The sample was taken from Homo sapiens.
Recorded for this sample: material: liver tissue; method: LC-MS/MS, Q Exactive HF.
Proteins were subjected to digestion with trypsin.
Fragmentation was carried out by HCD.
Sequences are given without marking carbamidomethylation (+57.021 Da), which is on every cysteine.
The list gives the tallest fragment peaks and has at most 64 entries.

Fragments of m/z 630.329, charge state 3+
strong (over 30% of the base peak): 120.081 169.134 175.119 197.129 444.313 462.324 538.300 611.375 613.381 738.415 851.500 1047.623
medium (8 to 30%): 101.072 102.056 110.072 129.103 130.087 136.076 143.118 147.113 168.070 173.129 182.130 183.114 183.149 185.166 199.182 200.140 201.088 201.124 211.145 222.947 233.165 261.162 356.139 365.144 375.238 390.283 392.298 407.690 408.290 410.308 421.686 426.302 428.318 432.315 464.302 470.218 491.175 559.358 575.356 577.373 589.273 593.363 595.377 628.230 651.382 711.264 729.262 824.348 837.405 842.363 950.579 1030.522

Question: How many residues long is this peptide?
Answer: Its length is 15 residues.

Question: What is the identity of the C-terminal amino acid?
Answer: Arginine [R].

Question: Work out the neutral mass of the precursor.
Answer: 1887.965 Da, i.e. (m/z − 1.00728) × 3.

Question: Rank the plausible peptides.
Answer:
- [Carbamyl]-M[Oxidation]YHHTIPVISLYSLR | 99%

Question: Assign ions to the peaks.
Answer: 175.119 (y1), 375.238 (y3), 538.300 (y4), 651.382 (y5), 738.415 (y6), 851.500 (y7), 950.579 (y8), 1047.623 (y9), 491.175 (b3), 628.230 (b4), 365.144 (b5²⁺), 842.363 (b6), 421.686 (b6²⁺), 470.218 (b7²⁺), 711.264 (b5-H2O), 356.139 (b5-H2O²⁺), 824.348 (b6-H2O), 110.072 (imm H), 136.076 (imm Y)

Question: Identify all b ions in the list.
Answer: b3, b4, b5, b6 and b7.

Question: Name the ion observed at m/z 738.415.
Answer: Peak at m/z 738.415, assigned y6: the last 6 residues (SLYSLR), charge 1+.

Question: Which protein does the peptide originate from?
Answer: Alanine--glyoxylate aminotransferase (AGXT, P21549), residues 259 to 273.

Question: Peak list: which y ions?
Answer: y1, y3, y4, y5, y6, y7, y8 and y9.